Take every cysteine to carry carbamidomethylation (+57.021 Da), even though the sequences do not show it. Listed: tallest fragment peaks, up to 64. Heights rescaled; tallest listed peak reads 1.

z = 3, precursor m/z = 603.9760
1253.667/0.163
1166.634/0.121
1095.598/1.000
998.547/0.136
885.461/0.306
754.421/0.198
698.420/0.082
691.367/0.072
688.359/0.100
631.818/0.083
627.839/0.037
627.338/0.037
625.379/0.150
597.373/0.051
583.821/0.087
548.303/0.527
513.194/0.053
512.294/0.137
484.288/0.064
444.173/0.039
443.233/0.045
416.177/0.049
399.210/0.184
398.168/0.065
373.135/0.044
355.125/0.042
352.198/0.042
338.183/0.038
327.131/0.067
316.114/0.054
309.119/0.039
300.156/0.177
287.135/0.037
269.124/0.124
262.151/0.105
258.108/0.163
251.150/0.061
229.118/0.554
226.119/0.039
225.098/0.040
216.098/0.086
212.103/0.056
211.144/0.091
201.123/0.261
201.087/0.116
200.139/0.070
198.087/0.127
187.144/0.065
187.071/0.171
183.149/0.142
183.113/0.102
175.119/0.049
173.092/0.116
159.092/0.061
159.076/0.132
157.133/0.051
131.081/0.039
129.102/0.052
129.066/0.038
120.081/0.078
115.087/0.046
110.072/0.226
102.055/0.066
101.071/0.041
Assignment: IDAEGASAPLMELLHSR (prob. 99%)
Formula: C77H128N22O26S
Precursor error: -1.6 ppm
Bond coverage: 14 of 16
Taxon: Homo sapiens
Residues whose order the peaks leave open: I1-D2, G5-A6
Peak assignments:
| m/z | ion |
|---|---|
| 175.119 | y1 +R |
| 262.151 | y2 +S |
| 399.210 | y3 +H |
| 512.294 | y4 +L |
| 625.379 | y5 +L |
| 754.421 | y6 +E |
| 885.461 | y7 +M |
| 443.233 | y7^2 |
| 998.547 | y8 +L |
| 1095.598 | y9 +P |
| 548.303 | y9^2 |
| 1166.634 | y10 +A |
| 583.821 | y10^2 |
| 1253.667 | y11 +S |
| 627.338 | y11^2 |
| 691.367 | y13^2 +GA |
| 229.118 | b2 +ID |
| 300.156 | b3 +A |
| 201.123 | a2 |
| 101.071 | int GA-CO |
| 129.066 | int GA |
| 131.081 | int AS-CO |
| 159.076 | int AS |
| 173.092 | int AE-CO |
| 183.149 | int PL-CO |
| 187.071 | int DA |
| 198.087 | int GAS-H2O |
| 201.087 | int AE |
| 211.144 | int PL |
| 216.098 | int GAS |
| 225.098 | int HS |
| 251.150 | int LH |
| 258.108 | int AEG |
| 287.135 | int GASA |
| 316.114 | int DAE |
| 338.183 | int LHS |
| 373.135 | int DAEG |
| 102.055 | immonium E |
| 110.072 | immonium H |
| 627.839 | y11^2 13C |

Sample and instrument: The specimen is from Homo sapiens. Sample details: material: saliva; clinical group: healthy; fraction: 3. Fragmentation by HCD.